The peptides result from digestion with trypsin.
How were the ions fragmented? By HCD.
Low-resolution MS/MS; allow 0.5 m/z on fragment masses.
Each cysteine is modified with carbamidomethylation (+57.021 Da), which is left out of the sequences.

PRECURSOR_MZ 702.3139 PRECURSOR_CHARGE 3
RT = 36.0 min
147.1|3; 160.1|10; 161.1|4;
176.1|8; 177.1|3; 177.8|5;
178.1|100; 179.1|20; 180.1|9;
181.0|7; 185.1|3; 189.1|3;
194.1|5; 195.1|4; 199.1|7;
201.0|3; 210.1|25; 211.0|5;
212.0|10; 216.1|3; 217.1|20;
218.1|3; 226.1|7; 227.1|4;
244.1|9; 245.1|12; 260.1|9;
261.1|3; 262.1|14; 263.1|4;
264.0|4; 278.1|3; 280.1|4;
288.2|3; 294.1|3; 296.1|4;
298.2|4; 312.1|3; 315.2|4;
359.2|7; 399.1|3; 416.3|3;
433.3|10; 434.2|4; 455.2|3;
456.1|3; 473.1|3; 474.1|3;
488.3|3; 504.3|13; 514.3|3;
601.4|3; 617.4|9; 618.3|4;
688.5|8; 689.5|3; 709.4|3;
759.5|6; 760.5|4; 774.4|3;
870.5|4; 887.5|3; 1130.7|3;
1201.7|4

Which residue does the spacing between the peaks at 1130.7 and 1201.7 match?
Between the peaks lies a gap of 71.0, matching alanine (A), for which the residue mass is 71.0.

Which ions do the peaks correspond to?
y1+ +K = 147.1, y2+ +D = 262.1, y4+ +GN = 433.3, y5+ +A = 504.3, y6+ +L = 617.4, y7+ +A = 688.5, y8+ +A = 759.5, y9+ +Q = 887.5, y11+ +DK = 1130.7, y12+ +A = 1201.7, b2+ +DE = 245.1, b4+ +NE = 488.3, y2-H2O+ = 244.1, y4-NH3+ = 416.3, a2+ = 217.1, y4+ 13C = 434.2, y6+ 13C = 618.3, y7+ 13C = 689.5

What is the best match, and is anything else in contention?
DENEAESEADKQAALAGNDK
Est. probability: 99%